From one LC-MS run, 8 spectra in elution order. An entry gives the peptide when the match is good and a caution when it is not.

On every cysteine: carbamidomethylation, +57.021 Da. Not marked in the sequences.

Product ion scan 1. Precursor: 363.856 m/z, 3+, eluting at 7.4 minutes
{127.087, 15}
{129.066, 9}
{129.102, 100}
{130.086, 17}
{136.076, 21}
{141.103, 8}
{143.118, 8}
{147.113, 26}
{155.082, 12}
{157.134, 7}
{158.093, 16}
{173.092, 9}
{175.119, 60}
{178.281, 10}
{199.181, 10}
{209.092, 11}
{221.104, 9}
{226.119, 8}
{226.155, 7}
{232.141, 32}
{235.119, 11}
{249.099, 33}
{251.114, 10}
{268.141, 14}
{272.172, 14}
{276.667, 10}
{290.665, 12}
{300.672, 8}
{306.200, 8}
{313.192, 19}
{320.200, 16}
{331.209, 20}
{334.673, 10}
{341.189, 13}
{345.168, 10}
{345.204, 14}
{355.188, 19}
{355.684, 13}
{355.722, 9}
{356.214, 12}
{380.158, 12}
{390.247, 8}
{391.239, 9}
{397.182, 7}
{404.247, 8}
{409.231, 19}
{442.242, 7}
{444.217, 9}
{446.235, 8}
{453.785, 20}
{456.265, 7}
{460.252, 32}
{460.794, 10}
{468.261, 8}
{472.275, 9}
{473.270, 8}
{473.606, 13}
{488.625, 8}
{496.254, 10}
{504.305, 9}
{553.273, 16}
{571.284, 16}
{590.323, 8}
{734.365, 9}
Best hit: LAEADSEKAR
Assignment confidence: 60%
Fragment assignments:
{127.087, 15} [unassigned]
{129.066, 9} [unassigned]
{129.102, 100} [unassigned]
{130.086, 17} [unassigned]
{136.076, 21} [unassigned]
{141.103, 8} [unassigned]
{143.118, 8} [unassigned]
{147.113, 26} [unassigned]
{155.082, 12} [unassigned]
{157.134, 7} [a2+]
{158.093, 16} [y1-NH3+]
{173.092, 9} [unassigned]
{175.119, 60} [y1+]
{178.281, 10} [unassigned]
{199.181, 10} [unassigned]
{209.092, 11} [unassigned]
{221.104, 9} [unassigned]
{226.119, 8} [unassigned]
{226.155, 7} [unassigned]
{232.141, 32} [unassigned]
{235.119, 11} [unassigned]
{249.099, 33} [unassigned]
{251.114, 10} [unassigned]
{268.141, 14} [unassigned]
{272.172, 14} [unassigned]
{276.667, 10} [unassigned]
{290.665, 12} [unassigned]
{300.672, 8} [unassigned]
{306.200, 8} [unassigned]
{313.192, 19} [unassigned]
{320.200, 16} [unassigned]
{331.209, 20} [unassigned]
{334.673, 10} [unassigned]
{341.189, 13} [unassigned]
{345.168, 10} [unassigned]
{345.204, 14} [unassigned]
{355.188, 19} [unassigned]
{355.684, 13} [unassigned]
{355.722, 9} [unassigned]
{356.214, 12} [unassigned]
{380.158, 12} [unassigned]
{390.247, 8} [unassigned]
{391.239, 9} [unassigned]
{397.182, 7} [unassigned]
{404.247, 8} [unassigned]
{409.231, 19} [unassigned]
{442.242, 7} [unassigned]
{444.217, 9} [y8-H2O++]
{446.235, 8} [unassigned]
{453.785, 20} [unassigned]
{456.265, 7} [unassigned]
{460.252, 32} [unassigned]
{460.794, 10} [unassigned]
{468.261, 8} [unassigned]
{472.275, 9} [unassigned]
{473.270, 8} [unassigned]
{473.606, 13} [unassigned]
{488.625, 8} [unassigned]
{496.254, 10} [unassigned]
{504.305, 9} [unassigned]
{553.273, 16} [unassigned]
{571.284, 16} [unassigned]
{590.323, 8} [y5+]
{734.365, 9} [unassigned]

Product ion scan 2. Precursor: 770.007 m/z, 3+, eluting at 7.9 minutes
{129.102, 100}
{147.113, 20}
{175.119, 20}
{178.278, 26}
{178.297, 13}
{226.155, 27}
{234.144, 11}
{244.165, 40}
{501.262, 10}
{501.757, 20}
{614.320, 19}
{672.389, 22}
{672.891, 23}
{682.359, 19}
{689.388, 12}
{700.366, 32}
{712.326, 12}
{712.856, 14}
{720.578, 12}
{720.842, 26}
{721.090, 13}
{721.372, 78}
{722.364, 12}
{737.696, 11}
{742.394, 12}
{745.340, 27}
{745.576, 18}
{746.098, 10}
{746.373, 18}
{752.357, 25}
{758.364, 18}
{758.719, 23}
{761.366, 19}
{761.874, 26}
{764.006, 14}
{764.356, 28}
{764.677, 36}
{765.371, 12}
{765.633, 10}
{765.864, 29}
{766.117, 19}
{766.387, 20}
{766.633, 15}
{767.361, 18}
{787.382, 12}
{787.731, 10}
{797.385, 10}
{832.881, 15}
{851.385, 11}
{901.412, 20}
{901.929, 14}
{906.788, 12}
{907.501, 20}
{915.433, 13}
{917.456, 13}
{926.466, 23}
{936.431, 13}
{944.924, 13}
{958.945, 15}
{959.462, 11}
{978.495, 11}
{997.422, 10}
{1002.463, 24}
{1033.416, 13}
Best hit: SSMNSHMTQSTDNRQQSGSPK
Assignment confidence: 90%
Modifications: none; Elemental formula: C88H146N32O37S2; Bond coverage: 7 of 20; Protein: CDKN2A-interacting protein (Cdkn2aip, Q8BI72); Taxon: Mus musculus
Fragment assignments:
{129.102, 100} [y1-H2O+]
{147.113, 20} [y1+]
{175.119, 20} [unassigned]
{178.278, 26} [unassigned]
{178.297, 13} [unassigned]
{226.155, 27} [y2-H2O+]
{234.144, 11} [unassigned]
{244.165, 40} [y2+]
{501.262, 10} [y9++]
{501.757, 20} [unassigned]
{614.320, 19} [unassigned]
{672.389, 22} [unassigned]
{672.891, 23} [unassigned]
{682.359, 19} [unassigned]
{689.388, 12} [unassigned]
{700.366, 32} [unassigned]
{712.326, 12} [unassigned]
{712.856, 14} [unassigned]
{720.578, 12} [unassigned]
{720.842, 26} [unassigned]
{721.090, 13} [unassigned]
{721.372, 78} [unassigned]
{722.364, 12} [unassigned]
{737.696, 11} [unassigned]
{742.394, 12} [unassigned]
{745.340, 27} [unassigned]
{745.576, 18} [unassigned]
{746.098, 10} [unassigned]
{746.373, 18} [unassigned]
{752.357, 25} [unassigned]
{758.364, 18} [y14-H2O++]
{758.719, 23} [unassigned]
{761.366, 19} [unassigned]
{761.874, 26} [unassigned]
{764.006, 14} [precursor-H2O+++]
{764.356, 28} [unassigned]
{764.677, 36} [unassigned]
{765.371, 12} [unassigned]
{765.633, 10} [unassigned]
{765.864, 29} [unassigned]
{766.117, 19} [unassigned]
{766.387, 20} [unassigned]
{766.633, 15} [unassigned]
{767.361, 18} [y14++]
{787.382, 12} [unassigned]
{787.731, 10} [unassigned]
{797.385, 10} [unassigned]
{832.881, 15} [y15++]
{851.385, 11} [unassigned]
{901.412, 20} [y16++]
{901.929, 14} [unassigned]
{906.788, 12} [unassigned]
{907.501, 20} [unassigned]
{915.433, 13} [unassigned]
{917.456, 13} [unassigned]
{926.466, 23} [unassigned]
{936.431, 13} [y17-NH3++]
{944.924, 13} [y17++]
{958.945, 15} [unassigned]
{959.462, 11} [unassigned]
{978.495, 11} [unassigned]
{997.422, 10} [unassigned]
{1002.463, 24} [unassigned]
{1033.416, 13} [unassigned]

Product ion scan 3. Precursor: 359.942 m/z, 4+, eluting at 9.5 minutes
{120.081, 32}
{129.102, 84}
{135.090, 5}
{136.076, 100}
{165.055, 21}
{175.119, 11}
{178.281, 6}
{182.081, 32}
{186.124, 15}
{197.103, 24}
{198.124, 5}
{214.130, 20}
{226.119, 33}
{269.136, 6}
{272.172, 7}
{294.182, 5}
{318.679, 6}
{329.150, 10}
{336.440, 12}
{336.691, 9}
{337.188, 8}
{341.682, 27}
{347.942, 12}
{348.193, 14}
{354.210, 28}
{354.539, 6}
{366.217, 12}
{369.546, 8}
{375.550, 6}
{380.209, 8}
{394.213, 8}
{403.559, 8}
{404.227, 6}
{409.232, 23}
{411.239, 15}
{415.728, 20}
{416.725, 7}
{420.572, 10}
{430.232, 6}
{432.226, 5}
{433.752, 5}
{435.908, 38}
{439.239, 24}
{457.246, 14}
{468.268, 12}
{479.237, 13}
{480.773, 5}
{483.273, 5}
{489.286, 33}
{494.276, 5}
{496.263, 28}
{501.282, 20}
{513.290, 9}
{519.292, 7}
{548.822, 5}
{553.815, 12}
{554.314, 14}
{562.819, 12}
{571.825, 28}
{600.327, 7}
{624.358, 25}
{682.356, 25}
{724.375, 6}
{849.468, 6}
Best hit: MGRPQGKPQKFY
Assignment confidence: 90%
Modifications: none; Elemental formula: C65H101N19O16S; Bond coverage: 5 of 11; Protein: RNA helicase (Ddx43, D3Z6P9); Taxon: Mus musculus
Fragment assignments:
{120.081, 32} [imm. F]
{129.102, 84} [unassigned]
{135.090, 5} [unassigned]
{136.076, 100} [imm. Y]
{165.055, 21} [unassigned]
{175.119, 11} [unassigned]
{178.281, 6} [unassigned]
{182.081, 32} [y1+]
{186.124, 15} [unassigned]
{197.103, 24} [unassigned]
{198.124, 5} [unassigned]
{214.130, 20} [unassigned]
{226.119, 33} [unassigned]
{269.136, 6} [unassigned]
{272.172, 7} [unassigned]
{294.182, 5} [unassigned]
{318.679, 6} [unassigned]
{329.150, 10} [y2+]
{336.440, 12} [unassigned]
{336.691, 9} [unassigned]
{337.188, 8} [unassigned]
{341.682, 27} [y5++]
{347.942, 12} [unassigned]
{348.193, 14} [unassigned]
{354.210, 28} [unassigned]
{354.539, 6} [unassigned]
{366.217, 12} [unassigned]
{369.546, 8} [unassigned]
{375.550, 6} [unassigned]
{380.209, 8} [unassigned]
{394.213, 8} [unassigned]
{403.559, 8} [unassigned]
{404.227, 6} [int. QKF]
{409.232, 23} [unassigned]
{411.239, 15} [unassigned]
{415.728, 20} [unassigned]
{416.725, 7} [unassigned]
{420.572, 10} [unassigned]
{430.232, 6} [unassigned]
{432.226, 5} [unassigned]
{433.752, 5} [unassigned]
{435.908, 38} [y11+++]
{439.239, 24} [int. GRPQ]
{457.246, 14} [y3+]
{468.268, 12} [unassigned]
{479.237, 13} [unassigned]
{480.773, 5} [unassigned]
{483.273, 5} [unassigned]
{489.286, 33} [unassigned]
{494.276, 5} [unassigned]
{496.263, 28} [unassigned]
{501.282, 20} [int. PQKF]
{513.290, 9} [unassigned]
{519.292, 7} [unassigned]
{548.822, 5} [unassigned]
{553.815, 12} [unassigned]
{554.314, 14} [unassigned]
{562.819, 12} [unassigned]
{571.825, 28} [unassigned]
{600.327, 7} [unassigned]
{624.358, 25} [unassigned]
{682.356, 25} [y5+]
{724.375, 6} [unassigned]
{849.468, 6} [unassigned]

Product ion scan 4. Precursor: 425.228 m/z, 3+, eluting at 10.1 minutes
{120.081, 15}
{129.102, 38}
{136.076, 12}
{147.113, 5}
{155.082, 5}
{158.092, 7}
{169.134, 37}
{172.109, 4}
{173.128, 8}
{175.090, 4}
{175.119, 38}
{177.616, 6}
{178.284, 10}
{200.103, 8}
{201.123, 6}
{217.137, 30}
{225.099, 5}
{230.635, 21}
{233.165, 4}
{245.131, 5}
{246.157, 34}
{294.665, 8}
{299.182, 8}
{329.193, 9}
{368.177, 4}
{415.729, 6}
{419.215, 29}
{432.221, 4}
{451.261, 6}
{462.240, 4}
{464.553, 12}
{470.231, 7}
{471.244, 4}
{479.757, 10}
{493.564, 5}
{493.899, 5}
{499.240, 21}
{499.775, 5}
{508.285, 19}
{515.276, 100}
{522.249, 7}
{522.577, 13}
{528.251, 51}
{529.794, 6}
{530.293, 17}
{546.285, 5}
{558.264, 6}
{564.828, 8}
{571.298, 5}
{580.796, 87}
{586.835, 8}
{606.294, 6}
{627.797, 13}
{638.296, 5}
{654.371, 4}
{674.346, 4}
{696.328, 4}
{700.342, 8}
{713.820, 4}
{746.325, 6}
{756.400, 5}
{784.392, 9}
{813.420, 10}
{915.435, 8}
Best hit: IMAQIERGEAR
Assignment confidence: 99%
Modifications: none; Elemental formula: C52H92N18O17S; Bond coverage: 8 of 10
Fragment assignments:
{120.081, 15} [unassigned]
{129.102, 38} [unassigned]
{136.076, 12} [unassigned]
{147.113, 5} [unassigned]
{155.082, 5} [unassigned]
{158.092, 7} [y1-NH3+]
{169.134, 37} [unassigned]
{172.109, 4} [int. AQ-CO]
{173.128, 8} [unassigned]
{175.090, 4} [unassigned]
{175.119, 38} [y1+]
{177.616, 6} [unassigned]
{178.284, 10} [unassigned]
{200.103, 8} [int. AQ]
{201.123, 6} [unassigned]
{217.137, 30} [a2+]
{225.099, 5} [unassigned]
{230.635, 21} [unassigned]
{233.165, 4} [unassigned]
{245.131, 5} [b2+]
{246.157, 34} [y2+]
{294.665, 8} [y5++]
{299.182, 8} [unassigned]
{329.193, 9} [unassigned]
{368.177, 4} [unassigned]
{415.729, 6} [y7++]
{419.215, 29} [unassigned]
{432.221, 4} [y4+]
{451.261, 6} [unassigned]
{462.240, 4} [unassigned]
{464.553, 12} [unassigned]
{470.231, 7} [unassigned]
{471.244, 4} [y8-NH3++]
{479.757, 10} [y8++]
{493.564, 5} [unassigned]
{493.899, 5} [unassigned]
{499.240, 21} [unassigned]
{499.775, 5} [unassigned]
{508.285, 19} [unassigned]
{515.276, 100} [y9++]
{522.249, 7} [unassigned]
{522.577, 13} [unassigned]
{528.251, 51} [unassigned]
{529.794, 6} [unassigned]
{530.293, 17} [unassigned]
{546.285, 5} [unassigned]
{558.264, 6} [unassigned]
{564.828, 8} [unassigned]
{571.298, 5} [y5-NH3+]
{580.796, 87} [y10++]
{586.835, 8} [unassigned]
{606.294, 6} [unassigned]
{627.797, 13} [unassigned]
{638.296, 5} [unassigned]
{654.371, 4} [unassigned]
{674.346, 4} [unassigned]
{696.328, 4} [unassigned]
{700.342, 8} [y6-NH3+]
{713.820, 4} [unassigned]
{746.325, 6} [unassigned]
{756.400, 5} [unassigned]
{784.392, 9} [unassigned]
{813.420, 10} [y7-NH3+]
{915.435, 8} [unassigned]

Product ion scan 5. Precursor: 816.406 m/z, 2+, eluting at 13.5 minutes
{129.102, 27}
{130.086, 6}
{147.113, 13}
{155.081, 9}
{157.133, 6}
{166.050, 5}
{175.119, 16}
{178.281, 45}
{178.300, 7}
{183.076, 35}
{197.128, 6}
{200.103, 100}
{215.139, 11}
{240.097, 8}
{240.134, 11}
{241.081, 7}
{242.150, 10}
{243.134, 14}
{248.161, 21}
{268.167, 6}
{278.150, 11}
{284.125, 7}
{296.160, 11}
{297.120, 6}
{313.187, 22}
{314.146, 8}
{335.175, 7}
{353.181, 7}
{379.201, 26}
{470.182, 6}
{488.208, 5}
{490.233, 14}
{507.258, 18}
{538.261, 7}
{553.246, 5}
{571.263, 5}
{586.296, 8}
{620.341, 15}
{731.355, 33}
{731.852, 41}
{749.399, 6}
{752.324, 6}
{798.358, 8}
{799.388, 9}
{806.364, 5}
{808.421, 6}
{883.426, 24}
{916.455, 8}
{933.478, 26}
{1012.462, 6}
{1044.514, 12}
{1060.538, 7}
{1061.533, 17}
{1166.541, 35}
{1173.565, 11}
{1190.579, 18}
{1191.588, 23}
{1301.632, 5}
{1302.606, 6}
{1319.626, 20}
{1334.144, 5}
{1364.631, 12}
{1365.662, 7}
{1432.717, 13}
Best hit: AQLEEQGQQLQMTK
Assignment confidence: 99%
Modifications: none; Elemental formula: C67H114N20O25S; Bond coverage: 10 of 13; Protein: FYVE and coiled-coil domain-containing protein 1 (Fyco1, Q8VDC1); Taxon: Mus musculus
Fragment assignments:
{129.102, 27} [y1-H2O+]
{130.086, 6} [y1-NH3+]
{147.113, 13} [y1+]
{155.081, 9} [unassigned]
{157.133, 6} [unassigned]
{166.050, 5} [unassigned]
{175.119, 16} [unassigned]
{178.281, 45} [unassigned]
{178.300, 7} [unassigned]
{183.076, 35} [b2-NH3+]
{197.128, 6} [unassigned]
{200.103, 100} [b2+]
{215.139, 11} [int. LE-CO]
{240.097, 8} [unassigned]
{240.134, 11} [unassigned]
{241.081, 7} [unassigned]
{242.150, 10} [int. QL]
{243.134, 14} [int. LE]
{248.161, 21} [y2+]
{268.167, 6} [unassigned]
{278.150, 11} [unassigned]
{284.125, 7} [unassigned]
{296.160, 11} [b3-NH3+]
{297.120, 6} [unassigned]
{313.187, 22} [b3+]
{314.146, 8} [int. QGQ]
{335.175, 7} [unassigned]
{353.181, 7} [unassigned]
{379.201, 26} [y3+]
{470.182, 6} [unassigned]
{488.208, 5} [unassigned]
{490.233, 14} [y4-NH3+]
{507.258, 18} [y4+]
{538.261, 7} [unassigned]
{553.246, 5} [unassigned]
{571.263, 5} [b5+]
{586.296, 8} [unassigned]
{620.341, 15} [y5+]
{731.355, 33} [unassigned]
{731.852, 41} [unassigned]
{749.399, 6} [unassigned]
{752.324, 6} [unassigned]
{798.358, 8} [unassigned]
{799.388, 9} [unassigned]
{806.364, 5} [unassigned]
{808.421, 6} [unassigned]
{883.426, 24} [unassigned]
{916.455, 8} [y8-NH3+]
{933.478, 26} [y8+]
{1012.462, 6} [b9+]
{1044.514, 12} [y9-NH3+]
{1060.538, 7} [unassigned]
{1061.533, 17} [y9+]
{1166.541, 35} [unassigned]
{1173.565, 11} [y10-NH3+]
{1190.579, 18} [y10+]
{1191.588, 23} [y10+ isotope]
{1301.632, 5} [y11-H2O+]
{1302.606, 6} [y11-NH3+]
{1319.626, 20} [y11+]
{1334.144, 5} [unassigned]
{1364.631, 12} [unassigned]
{1365.662, 7} [unassigned]
{1432.717, 13} [y12+]

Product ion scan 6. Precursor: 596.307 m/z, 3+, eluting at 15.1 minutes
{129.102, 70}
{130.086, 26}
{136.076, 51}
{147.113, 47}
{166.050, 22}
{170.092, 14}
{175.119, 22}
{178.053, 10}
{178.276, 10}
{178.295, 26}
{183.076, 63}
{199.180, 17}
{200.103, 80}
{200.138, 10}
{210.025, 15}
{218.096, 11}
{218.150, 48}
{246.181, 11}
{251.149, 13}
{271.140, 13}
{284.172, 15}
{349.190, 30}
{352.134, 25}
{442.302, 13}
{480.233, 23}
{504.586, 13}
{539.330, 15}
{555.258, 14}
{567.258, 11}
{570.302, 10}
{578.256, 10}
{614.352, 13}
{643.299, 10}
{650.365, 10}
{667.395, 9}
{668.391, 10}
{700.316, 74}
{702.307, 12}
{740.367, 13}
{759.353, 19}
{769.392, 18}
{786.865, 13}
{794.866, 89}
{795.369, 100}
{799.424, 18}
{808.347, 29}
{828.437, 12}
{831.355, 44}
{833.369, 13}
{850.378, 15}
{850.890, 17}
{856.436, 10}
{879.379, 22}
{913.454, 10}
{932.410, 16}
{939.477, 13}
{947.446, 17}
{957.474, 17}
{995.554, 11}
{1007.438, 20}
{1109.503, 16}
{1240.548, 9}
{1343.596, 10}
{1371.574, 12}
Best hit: RYEETEAQLQAALHK
Assignment confidence: 99%
Modifications: none; Elemental formula: C77H123N23O26; Bond coverage: 7 of 14; Protein: RIMS-binding protein 3 (Rimbp3, Q3V0F0); Taxon: Mus musculus
Fragment assignments:
{129.102, 70} [y1-H2O+]
{130.086, 26} [y1-NH3+]
{136.076, 51} [imm. Y]
{147.113, 47} [y1+]
{166.050, 22} [unassigned]
{170.092, 14} [unassigned]
{175.119, 22} [unassigned]
{178.053, 10} [unassigned]
{178.276, 10} [unassigned]
{178.295, 26} [unassigned]
{183.076, 63} [unassigned]
{199.180, 17} [unassigned]
{200.103, 80} [unassigned]
{200.138, 10} [unassigned]
{210.025, 15} [unassigned]
{218.096, 11} [unassigned]
{218.150, 48} [unassigned]
{246.181, 11} [unassigned]
{251.149, 13} [unassigned]
{271.140, 13} [unassigned]
{284.172, 15} [y2+]
{349.190, 30} [unassigned]
{352.134, 25} [unassigned]
{442.302, 13} [unassigned]
{480.233, 23} [unassigned]
{504.586, 13} [unassigned]
{539.330, 15} [y5+]
{555.258, 14} [unassigned]
{567.258, 11} [unassigned]
{570.302, 10} [unassigned]
{578.256, 10} [b4+]
{614.352, 13} [unassigned]
{643.299, 10} [unassigned]
{650.365, 10} [y6-NH3+]
{667.395, 9} [unassigned]
{668.391, 10} [unassigned]
{700.316, 74} [unassigned]
{702.307, 12} [unassigned]
{740.367, 13} [unassigned]
{759.353, 19} [unassigned]
{769.392, 18} [unassigned]
{786.865, 13} [unassigned]
{794.866, 89} [unassigned]
{795.369, 100} [unassigned]
{799.424, 18} [unassigned]
{808.347, 29} [b6+]
{828.437, 12} [unassigned]
{831.355, 44} [unassigned]
{833.369, 13} [unassigned]
{850.378, 15} [unassigned]
{850.890, 17} [unassigned]
{856.436, 10} [unassigned]
{879.379, 22} [b7+]
{913.454, 10} [unassigned]
{932.410, 16} [unassigned]
{939.477, 13} [unassigned]
{947.446, 17} [unassigned]
{957.474, 17} [unassigned]
{995.554, 11} [unassigned]
{1007.438, 20} [b8+]
{1109.503, 16} [unassigned]
{1240.548, 9} [unassigned]
{1343.596, 10} [unassigned]
{1371.574, 12} [unassigned]

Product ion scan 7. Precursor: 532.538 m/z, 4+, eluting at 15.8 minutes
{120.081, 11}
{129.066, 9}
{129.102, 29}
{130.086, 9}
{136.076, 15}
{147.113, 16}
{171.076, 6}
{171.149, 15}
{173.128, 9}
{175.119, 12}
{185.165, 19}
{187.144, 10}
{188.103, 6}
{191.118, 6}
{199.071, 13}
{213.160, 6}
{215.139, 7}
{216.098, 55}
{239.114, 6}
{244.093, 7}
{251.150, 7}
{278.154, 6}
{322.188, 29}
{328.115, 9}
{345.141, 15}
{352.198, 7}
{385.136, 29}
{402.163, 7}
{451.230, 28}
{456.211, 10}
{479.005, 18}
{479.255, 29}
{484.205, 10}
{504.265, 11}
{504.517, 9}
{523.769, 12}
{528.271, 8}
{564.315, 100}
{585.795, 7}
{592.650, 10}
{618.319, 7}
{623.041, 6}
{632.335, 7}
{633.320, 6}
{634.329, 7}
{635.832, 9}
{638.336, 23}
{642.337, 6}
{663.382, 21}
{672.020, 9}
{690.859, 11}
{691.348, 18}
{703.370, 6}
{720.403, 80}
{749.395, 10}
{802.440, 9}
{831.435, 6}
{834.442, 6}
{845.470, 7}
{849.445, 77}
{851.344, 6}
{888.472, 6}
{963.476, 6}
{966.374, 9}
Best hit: LTHLIEHLKEQEKSYMK
Assignment confidence: 90%
Modifications: none; Elemental formula: C95H155N25O28S; Bond coverage: 7 of 16; Protein: Pericentriolar material 1 protein (Pcm1, Q9R0L6); Taxon: Mus musculus
Fragment assignments:
{120.081, 11} [unassigned]
{129.066, 9} [unassigned]
{129.102, 29} [y1-H2O+]
{130.086, 9} [y1-NH3+]
{136.076, 15} [imm. Y]
{147.113, 16} [y1+]
{171.076, 6} [unassigned]
{171.149, 15} [unassigned]
{173.128, 9} [unassigned]
{175.119, 12} [unassigned]
{185.165, 19} [unassigned]
{187.144, 10} [a2+]
{188.103, 6} [unassigned]
{191.118, 6} [unassigned]
{199.071, 13} [unassigned]
{213.160, 6} [unassigned]
{215.139, 7} [b2+]
{216.098, 55} [unassigned]
{239.114, 6} [unassigned]
{244.093, 7} [unassigned]
{251.150, 7} [unassigned]
{278.154, 6} [y2+]
{322.188, 29} [unassigned]
{328.115, 9} [unassigned]
{345.141, 15} [unassigned]
{352.198, 7} [b3+]
{385.136, 29} [unassigned]
{402.163, 7} [unassigned]
{451.230, 28} [unassigned]
{456.211, 10} [unassigned]
{479.005, 18} [y15++++]
{479.255, 29} [y15++++ isotope]
{484.205, 10} [unassigned]
{504.265, 11} [y16++++]
{504.517, 9} [y16++++ isotope]
{523.769, 12} [unassigned]
{528.271, 8} [unassigned]
{564.315, 100} [unassigned]
{585.795, 7} [y9++]
{592.650, 10} [y14+++]
{618.319, 7} [unassigned]
{623.041, 6} [unassigned]
{632.335, 7} [unassigned]
{633.320, 6} [unassigned]
{634.329, 7} [unassigned]
{635.832, 9} [unassigned]
{638.336, 23} [y15+++]
{642.337, 6} [y10++]
{663.382, 21} [unassigned]
{672.020, 9} [y16+++]
{690.859, 11} [unassigned]
{691.348, 18} [unassigned]
{703.370, 6} [unassigned]
{720.403, 80} [unassigned]
{749.395, 10} [unassigned]
{802.440, 9} [unassigned]
{831.435, 6} [unassigned]
{834.442, 6} [unassigned]
{845.470, 7} [unassigned]
{849.445, 77} [unassigned]
{851.344, 6} [unassigned]
{888.472, 6} [y14++]
{963.476, 6} [unassigned]
{966.374, 9} [unassigned]
Looks chimeric with: TNEGVIEFR, charge 2, m/z 532.77; its peaks: y1+ 175.119, b2+ 216.098, y2+ 322.188, b3+ 345.141, b4+ 402.163, y3+ 451.230, y4+ 564.315, y5+ 663.382, y6+ 720.403, y7+ 849.445

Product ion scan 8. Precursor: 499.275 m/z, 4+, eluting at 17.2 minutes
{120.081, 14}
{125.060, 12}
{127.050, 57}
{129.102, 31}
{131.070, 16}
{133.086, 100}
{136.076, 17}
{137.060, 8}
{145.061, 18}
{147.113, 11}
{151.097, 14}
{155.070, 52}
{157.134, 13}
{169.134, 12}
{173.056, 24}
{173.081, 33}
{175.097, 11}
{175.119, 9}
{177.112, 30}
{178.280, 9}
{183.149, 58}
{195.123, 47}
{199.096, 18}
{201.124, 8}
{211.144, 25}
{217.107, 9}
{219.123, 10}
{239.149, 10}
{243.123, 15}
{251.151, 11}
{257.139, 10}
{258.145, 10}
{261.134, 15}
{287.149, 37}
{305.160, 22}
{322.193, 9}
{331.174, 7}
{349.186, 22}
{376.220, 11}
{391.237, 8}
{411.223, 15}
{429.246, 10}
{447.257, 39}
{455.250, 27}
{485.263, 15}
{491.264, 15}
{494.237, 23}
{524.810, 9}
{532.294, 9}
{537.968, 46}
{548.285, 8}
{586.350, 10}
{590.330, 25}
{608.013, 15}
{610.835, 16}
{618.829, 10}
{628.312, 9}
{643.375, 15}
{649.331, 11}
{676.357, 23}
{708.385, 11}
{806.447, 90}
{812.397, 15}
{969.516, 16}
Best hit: GDPLPVKDRIEMPVATQK
Assignment confidence: 90%
Modifications: none; Elemental formula: C87H148N24O27S; Bond coverage: 8 of 17; Protein: Ropporin-1-like protein (Ropn1l, Q9EQ00); Taxon: Mus musculus
Fragment assignments:
{120.081, 14} [unassigned]
{125.060, 12} [unassigned]
{127.050, 57} [unassigned]
{129.102, 31} [y1-H2O+]
{131.070, 16} [unassigned]
{133.086, 100} [unassigned]
{136.076, 17} [unassigned]
{137.060, 8} [unassigned]
{145.061, 18} [a2+]
{147.113, 11} [y1+]
{151.097, 14} [unassigned]
{155.070, 52} [unassigned]
{157.134, 13} [unassigned]
{169.134, 12} [unassigned]
{173.056, 24} [b2+]
{173.081, 33} [unassigned]
{175.097, 11} [unassigned]
{175.119, 9} [unassigned]
{177.112, 30} [unassigned]
{178.280, 9} [unassigned]
{183.149, 58} [unassigned]
{195.123, 47} [unassigned]
{199.096, 18} [unassigned]
{201.124, 8} [unassigned]
{211.144, 25} [unassigned]
{217.107, 9} [unassigned]
{219.123, 10} [unassigned]
{239.149, 10} [unassigned]
{243.123, 15} [unassigned]
{251.151, 11} [unassigned]
{257.139, 10} [unassigned]
{258.145, 10} [y2-NH3+]
{261.134, 15} [unassigned]
{287.149, 37} [unassigned]
{305.160, 22} [unassigned]
{322.193, 9} [y6++]
{331.174, 7} [unassigned]
{349.186, 22} [unassigned]
{376.220, 11} [y3+]
{391.237, 8} [unassigned]
{411.223, 15} [unassigned]
{429.246, 10} [y4-H2O+]
{447.257, 39} [y4+]
{455.250, 27} [unassigned]
{485.263, 15} [unassigned]
{491.264, 15} [unassigned]
{494.237, 23} [unassigned]
{524.810, 9} [unassigned]
{532.294, 9} [unassigned]
{537.968, 46} [y14+++]
{548.285, 8} [unassigned]
{586.350, 10} [unassigned]
{590.330, 25} [unassigned]
{608.013, 15} [y16+++]
{610.835, 16} [b11++]
{618.829, 10} [unassigned]
{628.312, 9} [unassigned]
{643.375, 15} [y6+]
{649.331, 11} [unassigned]
{676.357, 23} [b12++]
{708.385, 11} [y12++]
{806.447, 90} [y14++]
{812.397, 15} [unassigned]
{969.516, 16} [unassigned]

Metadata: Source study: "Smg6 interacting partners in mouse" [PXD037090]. Sample organism: Mus musculus. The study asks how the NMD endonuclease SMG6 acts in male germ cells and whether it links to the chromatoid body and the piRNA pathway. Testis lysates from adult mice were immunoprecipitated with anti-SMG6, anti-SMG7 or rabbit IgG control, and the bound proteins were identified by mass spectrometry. Sample conditions: material: chromatoid body from testis; genotype: control (Smg6 floxed, Ngn3-Cre negative); extract: DDX4 immunoprecipitation (chromatoid body isolation). The proteins underwent trypsin digestion. Fragmentation was carried out by HCD, with LTQ Orbitrap Elite as the instrument.